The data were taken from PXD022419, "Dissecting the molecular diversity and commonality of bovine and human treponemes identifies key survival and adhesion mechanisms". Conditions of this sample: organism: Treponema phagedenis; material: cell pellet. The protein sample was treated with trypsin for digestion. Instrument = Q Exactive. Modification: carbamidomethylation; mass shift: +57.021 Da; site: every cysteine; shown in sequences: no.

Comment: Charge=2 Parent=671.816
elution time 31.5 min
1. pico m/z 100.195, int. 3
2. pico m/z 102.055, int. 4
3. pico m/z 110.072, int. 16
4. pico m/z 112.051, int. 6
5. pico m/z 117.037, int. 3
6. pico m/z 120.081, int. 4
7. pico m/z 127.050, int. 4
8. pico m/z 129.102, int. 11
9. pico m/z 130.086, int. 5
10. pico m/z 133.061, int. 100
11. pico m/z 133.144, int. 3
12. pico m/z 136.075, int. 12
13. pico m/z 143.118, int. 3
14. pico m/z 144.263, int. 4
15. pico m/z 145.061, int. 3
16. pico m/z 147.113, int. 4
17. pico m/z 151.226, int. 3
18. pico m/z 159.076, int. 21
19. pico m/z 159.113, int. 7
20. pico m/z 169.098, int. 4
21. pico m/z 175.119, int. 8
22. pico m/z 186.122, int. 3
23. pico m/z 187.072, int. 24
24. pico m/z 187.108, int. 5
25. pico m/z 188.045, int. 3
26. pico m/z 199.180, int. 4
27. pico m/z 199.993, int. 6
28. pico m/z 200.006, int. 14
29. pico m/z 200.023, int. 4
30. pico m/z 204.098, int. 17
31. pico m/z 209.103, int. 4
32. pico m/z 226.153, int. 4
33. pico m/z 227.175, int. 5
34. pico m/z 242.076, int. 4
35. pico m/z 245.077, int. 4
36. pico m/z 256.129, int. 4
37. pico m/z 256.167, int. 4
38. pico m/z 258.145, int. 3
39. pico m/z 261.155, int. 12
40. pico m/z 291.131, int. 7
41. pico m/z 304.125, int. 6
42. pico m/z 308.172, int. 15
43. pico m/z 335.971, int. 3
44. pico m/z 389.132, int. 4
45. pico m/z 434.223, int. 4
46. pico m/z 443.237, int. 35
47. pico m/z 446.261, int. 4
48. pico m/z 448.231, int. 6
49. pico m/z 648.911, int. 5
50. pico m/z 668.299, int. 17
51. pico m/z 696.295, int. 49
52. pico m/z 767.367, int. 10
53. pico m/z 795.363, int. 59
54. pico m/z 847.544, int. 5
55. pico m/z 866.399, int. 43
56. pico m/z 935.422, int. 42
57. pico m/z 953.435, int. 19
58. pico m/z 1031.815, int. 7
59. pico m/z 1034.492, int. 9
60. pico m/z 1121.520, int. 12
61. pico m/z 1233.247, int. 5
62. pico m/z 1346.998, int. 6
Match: GSDEVAHVASVSAN (0.99)
PTMs: none
Chemical formula: C54H87N17O23
Calculated monoisotopic mass: 1341.6161 Da
From protein: Chaperonin GroEL (groL, A0A0B7GQ81)
Residues: 139-152
Precursor neutral mass: 1341.617 Da
Cleavage: one end was not made by the enzyme
Order not fixed by the main ion series: G1-S2, D3-E4, V5-H7
Annotated peaks: 102.055: imm(E); 110.072: imm(H); 127.050: b2-H2O; 133.061: y1; 145.061: b2; 159.076: AS internal; 159.113: SV-CO internal; 169.098: SV-H2O internal; 187.072: y2-NH3; 187.108: SV internal; 204.098: y2; 209.103: AH internal; 242.076: b3-H2O; 245.077: DE internal; 258.145: VAS internal; 291.131: y3; 308.172: VAH internal; 389.132: b4; 668.299: a7; 696.295: b7; 767.367: y8-NH3; 795.363: b8; 866.399: b9; 935.422: b10-H2O; 953.435: b10; 1034.492: b11-H2O; 1121.520: b12-H2O